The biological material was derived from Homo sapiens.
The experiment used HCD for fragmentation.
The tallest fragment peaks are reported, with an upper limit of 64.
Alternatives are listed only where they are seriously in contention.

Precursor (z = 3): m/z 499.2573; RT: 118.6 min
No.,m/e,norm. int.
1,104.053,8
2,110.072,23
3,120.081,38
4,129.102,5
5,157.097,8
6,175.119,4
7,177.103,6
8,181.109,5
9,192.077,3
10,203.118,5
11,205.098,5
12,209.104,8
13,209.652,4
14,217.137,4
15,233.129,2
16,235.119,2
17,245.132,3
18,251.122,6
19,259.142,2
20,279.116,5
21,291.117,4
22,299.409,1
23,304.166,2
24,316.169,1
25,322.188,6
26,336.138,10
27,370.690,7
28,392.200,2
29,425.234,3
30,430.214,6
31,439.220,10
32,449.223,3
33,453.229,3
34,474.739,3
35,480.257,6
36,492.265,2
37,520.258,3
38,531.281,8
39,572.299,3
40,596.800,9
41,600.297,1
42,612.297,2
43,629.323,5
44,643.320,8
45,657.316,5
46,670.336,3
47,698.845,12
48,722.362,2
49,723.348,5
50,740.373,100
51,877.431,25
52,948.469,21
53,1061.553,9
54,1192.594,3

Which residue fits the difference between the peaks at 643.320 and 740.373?
Taking the difference yields 97.053, in agreement with proline (P), residue mass 97.053.

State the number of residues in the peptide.
Residues: 13.

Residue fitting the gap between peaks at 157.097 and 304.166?
The step is 147.069; phenylalanine (F) has residue mass 147.068 and matches it.

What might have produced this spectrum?
VGFMLAHPYGFTR
Probability correct: 99%

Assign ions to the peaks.
immonium M at 104.053; immonium H at 110.072; immonium F at 120.081; a2 at 129.102; b2 at 157.097; y1 at 175.119; GF-CO internal at 177.103; AH-CO internal at 181.109; y3-H2O(2+) at 203.118; GF internal at 205.098; AH internal at 209.104; ML-CO internal at 217.137; HP internal at 235.119; ML internal at 245.132; FM-CO internal at 251.122; y2-NH3 at 259.142; FM internal at 279.116; b3 at 304.166; MLA internal at 316.169; LAH internal at 322.188; GFM internal at 336.138; y6(2+) at 370.690; FML internal at 392.200; y7-H2O(2+) at 430.214; y7(2+) at 439.220; GFML internal at 449.223; MLAH internal at 453.229; y8(2+) at 474.739; y4 at 480.257; y9(2+) at 531.281; y10(2+) at 596.800; y5 at 643.320; y11(2+) at 670.336; y12(2+) at 698.845; y6-H2O at 722.362; y6-NH3 at 723.348; y6 at 740.373; y7 at 877.431; y8 at 948.469; y9 at 1061.553; y10 at 1192.594

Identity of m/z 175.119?
m/z 175.119 represents y1, namely the last residue (R), charge 1+.

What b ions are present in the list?
b2 and b3.